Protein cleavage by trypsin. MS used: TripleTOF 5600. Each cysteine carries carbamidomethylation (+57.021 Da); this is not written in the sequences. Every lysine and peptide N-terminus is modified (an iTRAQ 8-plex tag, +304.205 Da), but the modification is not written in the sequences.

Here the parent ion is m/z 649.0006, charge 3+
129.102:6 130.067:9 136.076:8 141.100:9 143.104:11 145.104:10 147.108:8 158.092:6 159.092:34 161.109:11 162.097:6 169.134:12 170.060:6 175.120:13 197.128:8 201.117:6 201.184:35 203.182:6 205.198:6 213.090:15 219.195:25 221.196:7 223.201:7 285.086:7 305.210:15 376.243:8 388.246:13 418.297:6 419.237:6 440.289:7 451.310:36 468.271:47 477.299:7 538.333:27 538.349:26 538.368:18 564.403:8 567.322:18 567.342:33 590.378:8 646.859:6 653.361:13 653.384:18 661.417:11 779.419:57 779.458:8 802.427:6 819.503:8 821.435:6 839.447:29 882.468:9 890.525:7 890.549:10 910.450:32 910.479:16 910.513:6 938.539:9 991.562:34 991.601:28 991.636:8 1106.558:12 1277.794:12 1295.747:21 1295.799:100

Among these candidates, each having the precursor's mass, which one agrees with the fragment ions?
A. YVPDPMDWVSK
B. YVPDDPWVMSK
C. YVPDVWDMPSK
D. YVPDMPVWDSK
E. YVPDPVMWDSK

(D)
Number of matched b and y ions: 6 for A, 5 for B, 5 for C, 9 for D and 7 for E.

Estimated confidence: 0.99
Peak labels: 451.310 (y1), 538.349 (y2), 653.384 (y3), 839.447 (y4), 938.539 (y5), 468.271 (b1), 567.342 (b2), 779.419 (b4), 910.450 (b5), 1106.558 (b7), 821.435 (y4-H2O), 440.289 (a1), 882.468 (a5), 136.076 (Imm-Y), 159.092 (Imm-W), 305.210 (whole tag)